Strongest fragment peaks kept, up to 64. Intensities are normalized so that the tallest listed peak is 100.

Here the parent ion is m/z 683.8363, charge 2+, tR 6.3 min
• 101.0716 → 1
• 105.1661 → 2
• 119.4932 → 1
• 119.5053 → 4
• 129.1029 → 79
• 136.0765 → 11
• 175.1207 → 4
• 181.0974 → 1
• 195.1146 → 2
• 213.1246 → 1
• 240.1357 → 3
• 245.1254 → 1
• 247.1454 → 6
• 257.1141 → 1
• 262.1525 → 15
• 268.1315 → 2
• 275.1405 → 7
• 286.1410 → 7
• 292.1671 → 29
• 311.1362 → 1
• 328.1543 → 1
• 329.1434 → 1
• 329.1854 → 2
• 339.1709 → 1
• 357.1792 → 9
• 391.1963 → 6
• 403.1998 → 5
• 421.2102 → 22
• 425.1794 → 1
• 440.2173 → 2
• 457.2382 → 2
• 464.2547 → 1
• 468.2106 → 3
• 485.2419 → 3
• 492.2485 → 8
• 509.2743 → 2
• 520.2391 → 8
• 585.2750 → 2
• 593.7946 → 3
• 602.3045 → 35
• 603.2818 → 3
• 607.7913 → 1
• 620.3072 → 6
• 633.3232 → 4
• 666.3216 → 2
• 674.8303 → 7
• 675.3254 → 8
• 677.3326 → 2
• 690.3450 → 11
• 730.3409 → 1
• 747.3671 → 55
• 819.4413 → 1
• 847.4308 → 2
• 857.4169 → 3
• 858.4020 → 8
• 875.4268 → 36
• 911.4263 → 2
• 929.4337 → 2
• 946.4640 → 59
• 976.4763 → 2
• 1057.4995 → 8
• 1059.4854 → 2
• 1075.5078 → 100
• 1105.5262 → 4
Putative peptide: YKEAQGGIEESR
Match confidence: 0.99
PTMs: none
Precursor error: +4.1 ppm
Intensity explained: 78%
Backbone bonds with an ion: 11 of 11
Protein's organism: Acididesulfobacillus acetoxydans
Observed mass: 1365.658 Da
Order taken from the database: none
Ion assignments:
m/z 1075.5078: y10
m/z 946.4640: y9
m/z 747.3671: y7
m/z 875.4268: y8
m/z 602.3045: y11^2
m/z 292.1671: b2
m/z 421.2102: b3
m/z 262.1525: y2
m/z 690.3450: y6
m/z 136.0765: imm Y
m/z 357.1792: internal GGIE
m/z 1057.4995: y10-18
m/z 492.2485: b4
m/z 675.3254: prec-17^2
m/z 858.4020: y8-17
m/z 520.2391: y4
m/z 674.8303: prec-18^2
m/z 275.1405: b2-17
m/z 620.3072: b5
m/z 391.1963: y3
m/z 403.1998: b3-18
m/z 175.1207: y1
m/z 633.3232: y5
m/z 1105.5262: b10
m/z 593.7946: y11-17^2
m/z 603.2818: b5-17
m/z 857.4169: y8-18
m/z 847.4308: b8
m/z 329.1854: internal KEA
m/z 677.3326: b6
m/z 976.4763: b9
m/z 929.4337: y9-17
m/z 101.0716: imm Q
m/z 730.3409: y7-17
m/z 464.2547: a4
m/z 339.1709: b6^2
m/z 819.4413: a8
m/z 245.1254: y2-17

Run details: The sample is from Acididesulfobacillus acetoxydans. Sample details: strain: DSM 29876; material: cells; medium: anoxic basal medium with glycerol and yeast extract; time: mid-exponential phase; treatment: nitrate as electron acceptor (20 mM nitrate). Proteolytic enzyme: trypsin. Fragmentation: HCD; instrument: Orbitrap Exploris 480.